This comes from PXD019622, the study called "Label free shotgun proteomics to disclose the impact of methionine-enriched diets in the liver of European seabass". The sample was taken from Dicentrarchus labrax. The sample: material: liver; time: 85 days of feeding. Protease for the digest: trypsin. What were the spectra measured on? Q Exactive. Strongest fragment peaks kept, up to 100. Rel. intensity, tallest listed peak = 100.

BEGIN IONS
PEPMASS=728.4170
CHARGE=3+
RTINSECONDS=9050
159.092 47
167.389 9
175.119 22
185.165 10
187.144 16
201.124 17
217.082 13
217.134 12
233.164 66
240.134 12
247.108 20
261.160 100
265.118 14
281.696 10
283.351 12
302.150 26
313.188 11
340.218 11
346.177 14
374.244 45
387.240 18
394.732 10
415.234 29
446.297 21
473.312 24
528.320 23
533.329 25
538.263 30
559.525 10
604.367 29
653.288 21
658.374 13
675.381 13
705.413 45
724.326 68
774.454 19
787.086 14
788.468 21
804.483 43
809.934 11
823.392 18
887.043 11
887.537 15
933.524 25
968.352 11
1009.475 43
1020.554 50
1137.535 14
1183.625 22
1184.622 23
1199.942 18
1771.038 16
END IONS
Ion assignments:
mz,ion
446.297,y4+
533.329,y5+
604.367,y6+
705.413,y7+
804.483,y8+
933.524,y9+
1020.554,y10+
1183.625,y11+
261.160,b2+
374.244,b3+
473.312,b4+
774.454,b7+
887.537,b8+
233.164,a2+
201.124,VT internal
217.082,SE internal
302.150,PFG internal
415.234,PFGL internal
528.320,PFGLL internal
1184.622,y11+ isotope
Sequence: FLIVPFGLLYSEVTASSLVK
ID confidence: 99%
PTMs: none | Formula: C106H167N21O28 | Theoretical neutral mass: 2182.2289 Da | Share of listed intensity explained: 53% | Bond coverage: 13 of 19 | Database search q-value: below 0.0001 | Source protein: Alpha-adducin (add1, A0A8P4FZW2) | Protein positions: 180-199 | Neutral mass: 2182.229 Da | Residues whose order the peaks leave open: F1-L2, P5-G7, S17-K20